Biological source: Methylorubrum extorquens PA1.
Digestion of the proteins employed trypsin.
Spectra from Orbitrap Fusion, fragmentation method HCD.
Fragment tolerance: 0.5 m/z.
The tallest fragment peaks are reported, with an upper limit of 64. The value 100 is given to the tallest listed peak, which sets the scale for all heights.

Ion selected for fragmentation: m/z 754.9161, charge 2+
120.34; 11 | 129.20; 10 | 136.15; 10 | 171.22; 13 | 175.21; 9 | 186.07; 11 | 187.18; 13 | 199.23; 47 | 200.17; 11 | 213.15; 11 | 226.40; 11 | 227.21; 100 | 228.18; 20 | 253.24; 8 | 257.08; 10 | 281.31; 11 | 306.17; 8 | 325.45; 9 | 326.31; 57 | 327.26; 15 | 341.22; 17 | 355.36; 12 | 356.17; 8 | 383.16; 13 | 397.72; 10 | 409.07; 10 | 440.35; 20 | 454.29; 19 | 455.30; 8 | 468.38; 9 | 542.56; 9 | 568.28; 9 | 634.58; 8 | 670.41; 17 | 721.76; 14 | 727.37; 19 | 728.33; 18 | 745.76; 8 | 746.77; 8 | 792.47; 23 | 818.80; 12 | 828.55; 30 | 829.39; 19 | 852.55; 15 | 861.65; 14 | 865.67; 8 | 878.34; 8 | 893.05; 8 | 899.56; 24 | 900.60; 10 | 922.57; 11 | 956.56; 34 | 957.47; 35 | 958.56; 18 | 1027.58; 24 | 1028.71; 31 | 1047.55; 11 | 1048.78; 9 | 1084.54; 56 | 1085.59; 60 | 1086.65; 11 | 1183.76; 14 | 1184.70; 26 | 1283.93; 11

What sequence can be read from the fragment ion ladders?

Neutral precursor mass: 1507.818 Da, from m/z 754.9161 at charge 2+.

y ions read from the C-terminal end; the starting point is water plus a proton (19.018):
y1 175.21: +156.19 = R
y 670.41: +495.20 = residues left unassigned
y 727.37: +56.96 = G
y 828.55: +101.18 = T
y 899.56: +71.01 = A
y 956.56: +57.00 = G
y 1027.58: +71.02 = A
y 1084.54: +56.96 = G
y 1183.76: +99.22 = V
From: last y ion; to: whole peptide (MH+); difference: 325.06 = residues left unassigned

The b-ion series, read from the N-terminus, with a start of 1.007 (one proton):
b2 227.21: +226.20 = a gap (could be E + P, or L/I + L/I, in either order)
b3 326.31: +99.10 = V

Combined: <226.20>VVGAGATG<495.20>R. These steps give only the mass of each gap.

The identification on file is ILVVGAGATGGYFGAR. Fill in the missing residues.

IL accounts for the 226.20 gap (calc. 226.168).
GYFGA accounts for the 495.20 gap (calc. 495.212).
The peptide's calculated mass is 1507.815 Da.

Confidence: secure, 99%
Annotation: 227.21 (b2), 326.31 (b3), 1084.54 (y12), 199.23 (a2), 956.56 (y10), 828.55 (y8), 1027.58 (y11), 899.56 (y9), 727.37 (y7), 829.39 (y8 M+1), 670.41 (y6), 1183.76 (y13), 900.60 (y9 M+1), 136.15 (imm Y), 175.21 (y1)